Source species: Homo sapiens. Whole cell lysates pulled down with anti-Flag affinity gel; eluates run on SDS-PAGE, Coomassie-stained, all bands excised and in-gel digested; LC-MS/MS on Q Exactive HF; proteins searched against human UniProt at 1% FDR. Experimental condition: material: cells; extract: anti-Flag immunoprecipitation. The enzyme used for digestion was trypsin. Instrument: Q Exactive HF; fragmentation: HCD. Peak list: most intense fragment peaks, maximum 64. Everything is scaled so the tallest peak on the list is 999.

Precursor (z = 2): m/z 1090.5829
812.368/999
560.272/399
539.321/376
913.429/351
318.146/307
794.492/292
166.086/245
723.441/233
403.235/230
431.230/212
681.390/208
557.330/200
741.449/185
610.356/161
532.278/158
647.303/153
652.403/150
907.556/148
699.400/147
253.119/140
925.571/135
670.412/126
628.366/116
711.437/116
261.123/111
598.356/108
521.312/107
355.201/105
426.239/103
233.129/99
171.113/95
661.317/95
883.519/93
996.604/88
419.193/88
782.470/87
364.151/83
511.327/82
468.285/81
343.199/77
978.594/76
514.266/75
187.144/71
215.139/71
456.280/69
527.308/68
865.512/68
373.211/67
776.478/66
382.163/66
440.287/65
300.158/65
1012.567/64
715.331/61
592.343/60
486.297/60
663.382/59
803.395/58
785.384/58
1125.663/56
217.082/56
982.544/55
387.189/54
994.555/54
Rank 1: TISALAIAALAEAATPYGIESF
Reliability: 0.99
Other possibilities: n/a
Mods: none; Chemical formula: C100H158N22O32; Monoisotopic mass: 2179.1413 Da; Intensity explained: 56%; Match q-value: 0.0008; Source protein: Splicing factor 3B subunit 1 (SF3B1, O75533); Order not shown by the fragments: T1-I2, S3-A4, A9-L10, T15-P16, Y17-I19
Labelled peaks:
812.368/999 ?
560.272/399 int. PYGIE
539.321/376 b6-H2O
913.429/351 y8
318.146/307 int. PYG
794.492/292 ?
166.086/245 y1
723.441/233 b8-H2O
403.235/230 ?
431.230/212 int. PYGI
681.390/208 ?
557.330/200 b6
741.449/185 b8
610.356/161 ?
532.278/158 ?
647.303/153 int. PYGIES
652.403/150 b7-H2O
907.556/148 b10-H2O
699.400/147 ?
253.119/140 y2
925.571/135 b10
670.412/126 b7
628.366/116 ?
711.437/116 ?
261.123/111 int. PY
598.356/108 ?
521.312/107 ?
355.201/105 b4-H2O
426.239/103 ?
233.129/99 int. PY-CO
171.113/95 int. GI
661.317/95 ?
883.519/93 ?
996.604/88 b11
419.193/88 int. TPYG
782.470/87 ?
364.151/83 y3-H2O
511.327/82 ?
468.285/81 b5-H2O
343.199/77 int. SALA
978.594/76 b11-H2O
514.266/75 ?
187.144/71 a2
215.139/71 b2
456.280/69 ?
527.308/68 ?
865.512/68 ?
373.211/67 b4
776.478/66 ?
382.163/66 y3
440.287/65 ?
300.158/65 int. GIE
1012.567/64 ?
715.331/61 y6
592.343/60 ?
486.297/60 b5
663.382/59 ?
803.395/58 ?
785.384/58 ?
1125.663/56 b12
217.082/56 int. ES
982.544/55 ?
387.189/54 int. GIES
994.555/54 ?